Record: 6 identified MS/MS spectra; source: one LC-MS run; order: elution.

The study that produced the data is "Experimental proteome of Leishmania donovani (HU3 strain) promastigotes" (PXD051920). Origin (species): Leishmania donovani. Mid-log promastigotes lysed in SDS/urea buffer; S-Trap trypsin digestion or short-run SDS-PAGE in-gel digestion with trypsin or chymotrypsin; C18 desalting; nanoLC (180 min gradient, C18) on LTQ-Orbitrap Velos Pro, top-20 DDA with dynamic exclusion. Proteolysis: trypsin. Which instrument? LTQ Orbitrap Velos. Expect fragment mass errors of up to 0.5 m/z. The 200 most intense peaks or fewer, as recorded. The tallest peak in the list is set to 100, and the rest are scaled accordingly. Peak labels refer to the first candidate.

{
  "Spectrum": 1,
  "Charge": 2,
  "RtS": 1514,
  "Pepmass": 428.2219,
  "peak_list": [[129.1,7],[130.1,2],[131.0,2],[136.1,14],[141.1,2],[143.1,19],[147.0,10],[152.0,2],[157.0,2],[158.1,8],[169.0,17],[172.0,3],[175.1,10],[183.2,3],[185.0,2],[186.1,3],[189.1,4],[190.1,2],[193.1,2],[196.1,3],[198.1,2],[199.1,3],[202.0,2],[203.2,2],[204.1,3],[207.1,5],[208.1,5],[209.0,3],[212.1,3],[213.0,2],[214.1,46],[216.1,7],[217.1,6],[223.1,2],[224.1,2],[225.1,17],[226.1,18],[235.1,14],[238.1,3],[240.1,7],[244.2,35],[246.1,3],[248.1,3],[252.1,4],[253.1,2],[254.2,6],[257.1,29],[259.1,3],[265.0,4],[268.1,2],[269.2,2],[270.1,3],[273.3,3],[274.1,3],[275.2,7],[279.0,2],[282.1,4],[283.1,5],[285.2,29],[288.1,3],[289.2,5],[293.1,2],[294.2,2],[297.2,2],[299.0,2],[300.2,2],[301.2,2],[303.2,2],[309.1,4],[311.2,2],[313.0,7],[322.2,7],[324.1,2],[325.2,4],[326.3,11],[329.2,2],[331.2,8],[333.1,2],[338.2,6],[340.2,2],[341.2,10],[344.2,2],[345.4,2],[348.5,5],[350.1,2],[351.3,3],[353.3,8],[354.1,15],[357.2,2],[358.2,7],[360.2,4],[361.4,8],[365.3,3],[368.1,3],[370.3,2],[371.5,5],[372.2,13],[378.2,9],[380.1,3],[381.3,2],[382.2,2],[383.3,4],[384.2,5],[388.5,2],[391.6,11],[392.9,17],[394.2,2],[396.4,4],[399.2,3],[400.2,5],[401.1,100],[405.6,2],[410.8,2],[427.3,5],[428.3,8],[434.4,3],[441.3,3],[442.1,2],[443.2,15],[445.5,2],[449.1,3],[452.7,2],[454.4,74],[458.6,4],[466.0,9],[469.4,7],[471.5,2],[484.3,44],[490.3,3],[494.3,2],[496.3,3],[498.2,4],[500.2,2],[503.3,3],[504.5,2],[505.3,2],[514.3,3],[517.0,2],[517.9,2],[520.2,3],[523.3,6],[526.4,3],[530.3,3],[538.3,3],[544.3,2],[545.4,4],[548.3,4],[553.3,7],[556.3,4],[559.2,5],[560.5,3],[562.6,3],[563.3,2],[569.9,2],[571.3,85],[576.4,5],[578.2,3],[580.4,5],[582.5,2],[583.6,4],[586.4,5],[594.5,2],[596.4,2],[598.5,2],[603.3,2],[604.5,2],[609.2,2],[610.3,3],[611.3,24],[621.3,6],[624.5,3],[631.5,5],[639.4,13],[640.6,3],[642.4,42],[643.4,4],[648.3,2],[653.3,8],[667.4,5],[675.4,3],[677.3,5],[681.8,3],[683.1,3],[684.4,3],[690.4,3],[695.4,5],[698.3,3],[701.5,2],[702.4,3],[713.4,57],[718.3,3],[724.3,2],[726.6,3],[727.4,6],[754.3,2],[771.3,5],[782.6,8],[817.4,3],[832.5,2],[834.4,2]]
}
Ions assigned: 326.3 -> y3, 484.3 -> y5, 571.3 -> y6, 642.4 -> y7, 713.4 -> y8, 392.9 -> y9^2, 143.1 -> b2, 214.1 -> b3, 285.2 -> b4, 372.2 -> b5, 443.2 -> b6, 530.3 -> b7, 667.4 -> b8, 196.1 -> b3-H2O, 354.1 -> b5-H2O, 257.1 -> a4, 639.4 -> a8, 643.4 -> y7 M+1
Candidate peptides:
- AAAASASHGI (prob. 0.99)
Formula: C35H58N12O13; Theoretical neutral mass: 854.4246 Da; Precursor mass error: +5.4 ppm; Share of listed intensity explained: 32%; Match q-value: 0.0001

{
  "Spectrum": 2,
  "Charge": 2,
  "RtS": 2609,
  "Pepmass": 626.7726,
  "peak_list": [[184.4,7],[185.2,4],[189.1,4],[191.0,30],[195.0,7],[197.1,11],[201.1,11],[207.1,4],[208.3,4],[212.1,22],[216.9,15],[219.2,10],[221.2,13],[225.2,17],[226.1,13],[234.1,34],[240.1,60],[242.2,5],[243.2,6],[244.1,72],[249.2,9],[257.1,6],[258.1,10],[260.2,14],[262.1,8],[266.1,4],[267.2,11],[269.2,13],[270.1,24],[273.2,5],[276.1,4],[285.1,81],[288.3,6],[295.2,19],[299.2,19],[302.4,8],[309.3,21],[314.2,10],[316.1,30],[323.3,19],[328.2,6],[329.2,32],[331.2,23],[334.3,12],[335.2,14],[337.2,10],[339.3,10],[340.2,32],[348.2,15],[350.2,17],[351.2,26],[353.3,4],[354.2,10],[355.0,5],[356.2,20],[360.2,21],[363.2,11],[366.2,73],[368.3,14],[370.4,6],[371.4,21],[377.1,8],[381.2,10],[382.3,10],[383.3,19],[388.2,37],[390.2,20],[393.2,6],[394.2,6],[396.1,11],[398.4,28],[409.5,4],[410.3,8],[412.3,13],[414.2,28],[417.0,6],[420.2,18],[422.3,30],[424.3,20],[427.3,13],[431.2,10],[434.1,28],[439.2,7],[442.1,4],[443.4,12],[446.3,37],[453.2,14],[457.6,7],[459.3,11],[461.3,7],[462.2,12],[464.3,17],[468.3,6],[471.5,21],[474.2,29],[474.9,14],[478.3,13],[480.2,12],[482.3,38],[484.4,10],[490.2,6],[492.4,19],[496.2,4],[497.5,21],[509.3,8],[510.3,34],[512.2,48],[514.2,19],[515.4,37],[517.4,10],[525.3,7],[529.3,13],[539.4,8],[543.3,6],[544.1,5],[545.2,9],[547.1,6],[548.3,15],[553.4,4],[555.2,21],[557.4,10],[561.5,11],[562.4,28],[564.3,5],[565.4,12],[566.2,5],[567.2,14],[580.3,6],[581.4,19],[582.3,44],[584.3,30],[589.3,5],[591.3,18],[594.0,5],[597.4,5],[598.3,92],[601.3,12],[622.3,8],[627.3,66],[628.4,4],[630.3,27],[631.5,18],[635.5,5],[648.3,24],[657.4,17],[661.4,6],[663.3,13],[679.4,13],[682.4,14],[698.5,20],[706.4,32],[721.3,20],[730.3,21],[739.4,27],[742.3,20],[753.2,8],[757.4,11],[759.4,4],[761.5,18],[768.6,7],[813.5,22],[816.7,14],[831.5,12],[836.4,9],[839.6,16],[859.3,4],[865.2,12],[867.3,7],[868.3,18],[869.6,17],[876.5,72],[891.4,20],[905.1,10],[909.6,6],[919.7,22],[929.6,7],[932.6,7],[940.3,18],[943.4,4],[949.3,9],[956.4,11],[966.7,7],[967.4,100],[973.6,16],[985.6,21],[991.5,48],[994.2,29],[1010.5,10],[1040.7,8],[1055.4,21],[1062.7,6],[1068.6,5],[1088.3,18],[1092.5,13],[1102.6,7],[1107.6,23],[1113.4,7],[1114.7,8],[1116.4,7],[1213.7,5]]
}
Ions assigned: 260.2 -> y2, 388.2 -> y3, 459.3 -> y4, 630.3 -> y6, 761.5 -> y7, 876.5 -> y8, 991.5 -> y9, 1092.5 -> y10, 262.1 -> b2, 377.1 -> b3, 865.2 -> b8, 242.2 -> y2-H2O, 243.2 -> y2-NH3, 244.1 -> b2-H2O, 474.2 -> b4-H2O, 234.1 -> a2
Candidate peptides:
- C[+57.0215]TDDMNGAQLK (prob. 0.90)
Formula: C48H81N15O20S2; Theoretical neutral mass: 1251.5224 Da; Precursor mass error: +6.6 ppm; Share of listed intensity explained: 12%; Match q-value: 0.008

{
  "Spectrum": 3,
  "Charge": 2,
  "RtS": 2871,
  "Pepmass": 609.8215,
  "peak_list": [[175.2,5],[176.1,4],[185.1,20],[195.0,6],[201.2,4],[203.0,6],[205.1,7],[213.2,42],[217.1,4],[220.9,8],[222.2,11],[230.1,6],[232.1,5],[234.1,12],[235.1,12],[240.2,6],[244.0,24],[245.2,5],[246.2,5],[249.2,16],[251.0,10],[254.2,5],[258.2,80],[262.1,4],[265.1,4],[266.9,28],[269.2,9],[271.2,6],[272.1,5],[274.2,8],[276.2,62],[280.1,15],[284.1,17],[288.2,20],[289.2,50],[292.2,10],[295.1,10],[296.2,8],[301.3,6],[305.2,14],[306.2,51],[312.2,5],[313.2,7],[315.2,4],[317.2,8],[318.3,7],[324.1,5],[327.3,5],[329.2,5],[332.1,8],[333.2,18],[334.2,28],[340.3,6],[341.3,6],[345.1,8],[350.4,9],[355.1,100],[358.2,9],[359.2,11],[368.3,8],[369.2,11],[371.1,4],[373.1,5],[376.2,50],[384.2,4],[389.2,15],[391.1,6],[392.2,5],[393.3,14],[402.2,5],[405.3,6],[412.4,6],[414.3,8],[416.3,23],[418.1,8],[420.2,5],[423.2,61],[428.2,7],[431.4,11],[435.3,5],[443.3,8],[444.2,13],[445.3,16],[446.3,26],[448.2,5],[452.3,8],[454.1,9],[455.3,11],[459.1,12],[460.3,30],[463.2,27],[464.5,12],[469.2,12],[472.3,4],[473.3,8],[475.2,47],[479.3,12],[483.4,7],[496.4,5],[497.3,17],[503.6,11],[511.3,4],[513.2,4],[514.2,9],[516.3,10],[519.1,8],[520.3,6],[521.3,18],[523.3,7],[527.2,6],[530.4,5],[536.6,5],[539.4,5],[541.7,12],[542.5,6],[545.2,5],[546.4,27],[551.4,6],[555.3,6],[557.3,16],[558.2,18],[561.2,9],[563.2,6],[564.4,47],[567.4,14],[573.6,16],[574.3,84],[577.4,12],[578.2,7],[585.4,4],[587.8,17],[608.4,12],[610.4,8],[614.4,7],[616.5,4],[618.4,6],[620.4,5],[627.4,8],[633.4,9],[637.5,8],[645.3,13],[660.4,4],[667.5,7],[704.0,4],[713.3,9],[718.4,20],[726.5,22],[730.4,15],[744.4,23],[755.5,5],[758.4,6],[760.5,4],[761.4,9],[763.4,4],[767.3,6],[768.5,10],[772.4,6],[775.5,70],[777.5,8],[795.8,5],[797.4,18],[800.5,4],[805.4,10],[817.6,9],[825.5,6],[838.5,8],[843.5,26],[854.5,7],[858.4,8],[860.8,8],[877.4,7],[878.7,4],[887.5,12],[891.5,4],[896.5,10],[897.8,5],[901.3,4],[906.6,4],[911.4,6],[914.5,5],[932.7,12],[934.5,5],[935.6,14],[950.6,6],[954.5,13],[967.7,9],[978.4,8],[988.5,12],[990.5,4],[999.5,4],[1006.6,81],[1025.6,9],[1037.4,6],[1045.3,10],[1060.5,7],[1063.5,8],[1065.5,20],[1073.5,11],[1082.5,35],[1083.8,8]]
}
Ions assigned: 175.2 -> y1, 289.2 -> y2, 376.2 -> y3, 475.2 -> y4, 574.3 -> y5, 718.4 -> y7, 775.5 -> y8, 935.6 -> y9, 1006.6 -> y10, 213.2 -> b2, 444.2 -> b4, 558.2 -> b6, 645.3 -> b7, 744.4 -> b8, 843.5 -> b9, 271.2 -> y2-H2O, 358.2 -> y3-H2O, 359.2 -> y3-NH3, 557.3 -> y5-NH3, 758.4 -> y8-NH3, 483.4 -> b5-H2O, 627.4 -> b7-H2O, 825.5 -> b9-H2O, 185.1 -> a2, 416.3 -> a4, 473.3 -> a5
Candidate peptides:
- IVAC[+57.0215]GGSVVSNR (prob. 0.99)
Formula: C49H87N17O17S; Theoretical neutral mass: 1217.6187 Da; Precursor mass error: +8.0 ppm; Share of listed intensity explained: 26%; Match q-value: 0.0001

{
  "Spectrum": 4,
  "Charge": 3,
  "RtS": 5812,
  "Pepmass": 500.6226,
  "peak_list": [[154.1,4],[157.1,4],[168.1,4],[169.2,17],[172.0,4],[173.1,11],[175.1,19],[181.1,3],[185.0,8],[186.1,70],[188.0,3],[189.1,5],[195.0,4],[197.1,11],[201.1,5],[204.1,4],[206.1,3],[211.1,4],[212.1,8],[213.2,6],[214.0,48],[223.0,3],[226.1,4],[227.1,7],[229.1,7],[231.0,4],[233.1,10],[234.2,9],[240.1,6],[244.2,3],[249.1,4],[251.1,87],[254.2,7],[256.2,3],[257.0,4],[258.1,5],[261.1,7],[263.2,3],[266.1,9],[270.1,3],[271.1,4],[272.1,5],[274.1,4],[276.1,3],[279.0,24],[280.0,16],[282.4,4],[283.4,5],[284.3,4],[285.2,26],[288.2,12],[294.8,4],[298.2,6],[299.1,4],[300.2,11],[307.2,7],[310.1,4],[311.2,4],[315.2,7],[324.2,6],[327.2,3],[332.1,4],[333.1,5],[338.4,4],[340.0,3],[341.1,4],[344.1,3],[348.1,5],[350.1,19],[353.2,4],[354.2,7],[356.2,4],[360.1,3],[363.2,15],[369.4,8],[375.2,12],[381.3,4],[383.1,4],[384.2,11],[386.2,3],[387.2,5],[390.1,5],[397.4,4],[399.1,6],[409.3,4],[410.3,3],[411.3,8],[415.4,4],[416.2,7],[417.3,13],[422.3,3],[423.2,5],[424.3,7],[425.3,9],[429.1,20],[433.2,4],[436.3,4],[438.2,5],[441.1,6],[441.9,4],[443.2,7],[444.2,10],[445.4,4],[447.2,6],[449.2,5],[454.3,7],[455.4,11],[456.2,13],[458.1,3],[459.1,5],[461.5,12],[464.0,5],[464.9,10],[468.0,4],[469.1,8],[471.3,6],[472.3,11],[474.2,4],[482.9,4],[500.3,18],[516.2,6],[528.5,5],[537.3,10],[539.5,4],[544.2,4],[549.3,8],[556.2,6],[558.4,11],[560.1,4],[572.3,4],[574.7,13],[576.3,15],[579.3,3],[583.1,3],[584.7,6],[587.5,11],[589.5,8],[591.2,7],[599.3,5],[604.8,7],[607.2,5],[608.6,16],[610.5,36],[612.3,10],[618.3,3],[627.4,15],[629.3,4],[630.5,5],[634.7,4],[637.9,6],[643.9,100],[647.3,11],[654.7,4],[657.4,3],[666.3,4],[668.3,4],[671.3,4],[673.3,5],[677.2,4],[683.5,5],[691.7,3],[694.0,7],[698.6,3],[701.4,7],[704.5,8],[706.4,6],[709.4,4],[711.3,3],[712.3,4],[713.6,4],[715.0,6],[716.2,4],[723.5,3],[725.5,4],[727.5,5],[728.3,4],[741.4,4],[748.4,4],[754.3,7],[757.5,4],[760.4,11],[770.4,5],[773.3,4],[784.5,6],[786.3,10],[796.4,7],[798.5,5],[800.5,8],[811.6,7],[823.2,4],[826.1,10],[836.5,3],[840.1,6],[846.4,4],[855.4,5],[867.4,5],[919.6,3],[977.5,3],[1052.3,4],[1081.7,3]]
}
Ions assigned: 576.3 -> y5, 647.3 -> y6, 760.4 -> y7, 608.6 -> y12^2, 643.9 -> y13^2, 214.0 -> b2, 285.2 -> b3, 384.2 -> b4, 471.3 -> b5, 197.1 -> b2-NH3, 186.1 -> a2
Candidate peptides:
- NVAVSGLVLAEDGKK (prob. 0.98)
Formula: C65H114N18O22; Theoretical neutral mass: 1498.8355 Da; Precursor mass error: +7.0 ppm; Share of listed intensity explained: 20%; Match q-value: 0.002

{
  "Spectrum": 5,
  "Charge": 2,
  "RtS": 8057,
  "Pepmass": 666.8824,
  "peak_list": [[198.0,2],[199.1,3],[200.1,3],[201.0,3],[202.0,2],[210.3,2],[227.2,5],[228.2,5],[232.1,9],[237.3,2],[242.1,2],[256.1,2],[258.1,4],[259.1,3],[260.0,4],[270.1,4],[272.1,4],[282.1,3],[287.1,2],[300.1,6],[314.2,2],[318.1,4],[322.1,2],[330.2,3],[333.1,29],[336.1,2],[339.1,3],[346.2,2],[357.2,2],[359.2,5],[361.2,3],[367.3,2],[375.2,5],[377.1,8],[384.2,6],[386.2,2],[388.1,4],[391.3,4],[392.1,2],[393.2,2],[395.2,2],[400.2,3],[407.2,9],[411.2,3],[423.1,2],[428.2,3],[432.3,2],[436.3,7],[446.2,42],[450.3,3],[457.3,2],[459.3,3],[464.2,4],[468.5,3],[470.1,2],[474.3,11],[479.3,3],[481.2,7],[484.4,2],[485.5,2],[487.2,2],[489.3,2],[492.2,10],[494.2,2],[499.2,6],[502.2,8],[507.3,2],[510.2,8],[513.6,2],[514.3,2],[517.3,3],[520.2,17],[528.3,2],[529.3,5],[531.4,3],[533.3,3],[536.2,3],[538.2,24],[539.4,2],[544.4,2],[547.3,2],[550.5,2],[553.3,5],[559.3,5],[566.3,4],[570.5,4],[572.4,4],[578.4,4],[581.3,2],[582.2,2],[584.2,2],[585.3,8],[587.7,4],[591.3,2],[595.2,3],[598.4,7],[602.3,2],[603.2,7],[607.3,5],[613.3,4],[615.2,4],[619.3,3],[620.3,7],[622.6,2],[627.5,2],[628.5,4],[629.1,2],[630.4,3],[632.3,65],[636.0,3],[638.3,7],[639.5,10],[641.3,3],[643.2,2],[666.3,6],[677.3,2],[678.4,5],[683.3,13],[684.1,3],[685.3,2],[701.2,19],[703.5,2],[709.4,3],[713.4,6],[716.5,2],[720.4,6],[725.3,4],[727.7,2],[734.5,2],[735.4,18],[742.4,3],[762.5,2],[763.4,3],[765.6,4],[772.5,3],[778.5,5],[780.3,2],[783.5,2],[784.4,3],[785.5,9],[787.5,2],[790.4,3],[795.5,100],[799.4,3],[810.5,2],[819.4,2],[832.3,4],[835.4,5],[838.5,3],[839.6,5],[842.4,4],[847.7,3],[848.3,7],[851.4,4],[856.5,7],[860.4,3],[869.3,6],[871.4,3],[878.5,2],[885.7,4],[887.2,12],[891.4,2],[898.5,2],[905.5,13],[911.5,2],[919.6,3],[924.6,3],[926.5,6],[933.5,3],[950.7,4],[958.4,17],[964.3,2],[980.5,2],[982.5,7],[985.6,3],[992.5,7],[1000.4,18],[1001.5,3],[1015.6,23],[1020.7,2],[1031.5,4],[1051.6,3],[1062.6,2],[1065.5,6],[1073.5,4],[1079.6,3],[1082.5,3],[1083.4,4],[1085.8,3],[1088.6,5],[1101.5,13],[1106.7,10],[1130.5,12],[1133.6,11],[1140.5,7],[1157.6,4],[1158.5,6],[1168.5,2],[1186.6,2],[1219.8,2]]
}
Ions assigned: 407.2 -> y3, 620.3 -> y6, 735.4 -> y7, 905.5 -> y9, 992.5 -> y10, 1106.7 -> y11, 227.2 -> b2, 428.2 -> b4, 598.4 -> b6, 713.4 -> b7, 926.5 -> b10, 1073.5 -> b11, 411.2 -> b4-NH3
Candidate peptides:
- IINSGLDGGVFLK (prob. 0.90)
Formula: C61H101N15O18; Theoretical neutral mass: 1331.7449 Da; Precursor mass error: +4.0 ppm; Share of listed intensity explained: 9%; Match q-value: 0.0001

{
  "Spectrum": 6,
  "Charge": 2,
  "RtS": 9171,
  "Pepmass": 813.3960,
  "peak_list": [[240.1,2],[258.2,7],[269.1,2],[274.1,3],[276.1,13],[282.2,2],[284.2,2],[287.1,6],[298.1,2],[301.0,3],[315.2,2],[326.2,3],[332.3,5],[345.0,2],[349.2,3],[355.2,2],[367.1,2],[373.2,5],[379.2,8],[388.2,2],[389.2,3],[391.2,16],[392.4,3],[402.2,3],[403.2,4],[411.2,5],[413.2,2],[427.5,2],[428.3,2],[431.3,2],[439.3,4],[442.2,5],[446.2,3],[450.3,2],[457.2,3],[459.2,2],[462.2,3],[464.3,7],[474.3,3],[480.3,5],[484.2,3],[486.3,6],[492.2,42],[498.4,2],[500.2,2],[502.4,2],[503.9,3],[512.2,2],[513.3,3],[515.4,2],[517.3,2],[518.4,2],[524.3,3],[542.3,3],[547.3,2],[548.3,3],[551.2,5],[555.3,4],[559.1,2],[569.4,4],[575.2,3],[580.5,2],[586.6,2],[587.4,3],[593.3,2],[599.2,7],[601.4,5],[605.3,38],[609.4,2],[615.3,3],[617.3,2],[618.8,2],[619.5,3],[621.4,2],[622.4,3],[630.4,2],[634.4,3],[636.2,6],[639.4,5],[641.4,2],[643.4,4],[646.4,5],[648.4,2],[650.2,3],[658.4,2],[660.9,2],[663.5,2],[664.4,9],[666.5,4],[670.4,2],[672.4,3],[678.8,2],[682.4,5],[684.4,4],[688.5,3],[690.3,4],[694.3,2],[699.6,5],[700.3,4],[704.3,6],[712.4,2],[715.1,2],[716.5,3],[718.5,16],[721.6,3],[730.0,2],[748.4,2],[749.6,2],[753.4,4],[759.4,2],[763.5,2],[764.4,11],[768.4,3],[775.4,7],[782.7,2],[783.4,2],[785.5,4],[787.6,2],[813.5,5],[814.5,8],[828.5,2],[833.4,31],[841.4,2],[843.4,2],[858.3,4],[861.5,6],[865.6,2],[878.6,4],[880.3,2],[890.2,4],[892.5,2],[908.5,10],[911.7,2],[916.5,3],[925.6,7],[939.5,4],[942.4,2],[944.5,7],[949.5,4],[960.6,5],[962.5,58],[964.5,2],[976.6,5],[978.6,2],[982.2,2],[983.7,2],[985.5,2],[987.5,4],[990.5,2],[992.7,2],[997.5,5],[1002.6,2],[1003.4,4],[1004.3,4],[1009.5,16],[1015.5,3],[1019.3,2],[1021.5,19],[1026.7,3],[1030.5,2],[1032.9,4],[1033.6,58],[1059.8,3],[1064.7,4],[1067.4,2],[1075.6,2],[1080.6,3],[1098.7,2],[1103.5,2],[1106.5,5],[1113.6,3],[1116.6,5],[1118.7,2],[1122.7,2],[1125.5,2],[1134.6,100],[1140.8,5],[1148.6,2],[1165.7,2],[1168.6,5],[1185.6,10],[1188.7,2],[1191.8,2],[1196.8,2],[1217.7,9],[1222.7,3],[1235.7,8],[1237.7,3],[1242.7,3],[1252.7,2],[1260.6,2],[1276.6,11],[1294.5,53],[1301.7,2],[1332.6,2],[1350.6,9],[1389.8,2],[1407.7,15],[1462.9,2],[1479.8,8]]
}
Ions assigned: 276.1 -> y2, 391.2 -> y3, 605.3 -> y5, 718.5 -> y6, 833.4 -> y7, 962.5 -> y8, 1033.6 -> y9, 1134.6 -> y10, 1294.5 -> y11, 1407.7 -> y12, 332.3 -> b3, 593.3 -> b5, 664.4 -> b6, 908.5 -> b8, 1021.5 -> b9, 1235.7 -> b11, 1350.6 -> b12, 1479.8 -> b13, 258.2 -> y2-H2O, 373.2 -> y3-H2O, 944.5 -> y8-H2O, 1015.5 -> y9-H2O, 1276.6 -> y11-H2O, 575.2 -> b5-H2O, 646.4 -> b6-H2O, 775.4 -> b7-H2O, 1003.4 -> b9-H2O, 1217.7 -> b11-H2O, 1332.6 -> b12-H2O, 464.3 -> a4, 492.2 -> y4 or b4
Candidate peptides:
- FAIC[+57.0215]TAEDILTDEK (prob. 0.99)
Formula: C70H112N16O26S; Theoretical neutral mass: 1624.7654 Da; Precursor mass error: +7.4 ppm; Share of listed intensity explained: 53%; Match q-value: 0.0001